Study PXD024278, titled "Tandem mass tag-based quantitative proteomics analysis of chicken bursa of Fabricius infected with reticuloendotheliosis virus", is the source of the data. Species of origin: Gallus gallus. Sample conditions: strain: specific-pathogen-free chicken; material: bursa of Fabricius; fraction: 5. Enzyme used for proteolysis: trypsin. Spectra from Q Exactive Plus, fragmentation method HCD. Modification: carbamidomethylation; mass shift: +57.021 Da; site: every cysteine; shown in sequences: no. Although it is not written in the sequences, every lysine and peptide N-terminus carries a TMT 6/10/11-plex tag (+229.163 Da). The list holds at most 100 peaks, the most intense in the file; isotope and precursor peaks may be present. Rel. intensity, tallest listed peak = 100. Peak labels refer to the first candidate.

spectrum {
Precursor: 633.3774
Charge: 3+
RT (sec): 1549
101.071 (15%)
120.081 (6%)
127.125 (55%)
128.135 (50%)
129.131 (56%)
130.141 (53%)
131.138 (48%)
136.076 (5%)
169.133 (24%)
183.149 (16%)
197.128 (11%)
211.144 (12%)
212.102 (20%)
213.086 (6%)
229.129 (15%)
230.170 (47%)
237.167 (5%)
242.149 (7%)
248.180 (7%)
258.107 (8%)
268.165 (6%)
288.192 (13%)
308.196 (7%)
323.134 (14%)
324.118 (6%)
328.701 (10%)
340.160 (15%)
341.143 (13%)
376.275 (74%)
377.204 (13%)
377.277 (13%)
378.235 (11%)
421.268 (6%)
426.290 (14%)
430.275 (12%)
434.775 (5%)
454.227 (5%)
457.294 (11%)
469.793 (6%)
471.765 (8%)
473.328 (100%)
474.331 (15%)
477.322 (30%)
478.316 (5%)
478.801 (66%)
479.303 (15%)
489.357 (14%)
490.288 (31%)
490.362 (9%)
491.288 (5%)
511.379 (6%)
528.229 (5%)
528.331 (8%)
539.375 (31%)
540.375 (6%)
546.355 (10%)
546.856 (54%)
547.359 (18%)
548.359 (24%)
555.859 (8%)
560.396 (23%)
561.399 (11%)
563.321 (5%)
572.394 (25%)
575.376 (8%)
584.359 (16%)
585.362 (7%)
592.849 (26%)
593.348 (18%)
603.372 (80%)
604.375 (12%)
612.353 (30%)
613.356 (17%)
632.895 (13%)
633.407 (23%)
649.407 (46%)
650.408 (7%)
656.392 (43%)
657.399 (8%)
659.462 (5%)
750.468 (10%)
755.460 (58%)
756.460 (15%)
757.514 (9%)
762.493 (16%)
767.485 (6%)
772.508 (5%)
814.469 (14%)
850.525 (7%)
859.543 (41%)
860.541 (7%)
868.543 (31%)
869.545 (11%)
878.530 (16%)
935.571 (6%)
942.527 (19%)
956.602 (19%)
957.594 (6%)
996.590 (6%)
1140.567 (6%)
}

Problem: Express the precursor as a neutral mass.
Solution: Evaluating 3 × (m/z − 1.00728) gives 1897.110 Da.

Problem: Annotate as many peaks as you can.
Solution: immonium Q 101.07 | reporter ion 127.13 | reporter ion 128.14 | reporter ion 129.13 | reporter ion 130.14 | reporter ion 131.14 | whole tag 230.17 | PPL internal 308.20 | PNQ internal 340.16 | y1 376.28 | b1 377.20 | y1 isotope 377.28 | y6-H2O++ 421.27 | b2-CH4SO 426.29 | y6++ 430.28 | y7-H2O++ 469.79 | y2 477.32 | y7++ 478.80 | y7++ isotope 479.30 | b2 490.29 | b2 isotope 491.29 | b3-CH4SO 539.38 | b3-CH4SO isotope 540.38 | y3 548.36 | a3 575.38 | b3 603.37 | b3 isotope 604.38 | y4 649.41 | y4 isotope 650.41 | b5-CH4SO 750.47 | y5 762.49 | b5 814.47 | y6 859.54 | y6 isotope 860.54 | b6-CH4SO 878.53 | b6 942.53 | y7 956.60

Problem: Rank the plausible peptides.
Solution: M(ox)IIPNQPPLTATK - 0.99
Another precursor seems to contribute: VQAQVIQETVVPK, 3+, precursor 633.06. Ions: b2 457.29 | y2 473.33 | b3 528.33 | y3 572.39 | b4 656.39 | b5 755.46 | y5 772.51 | b6 868.54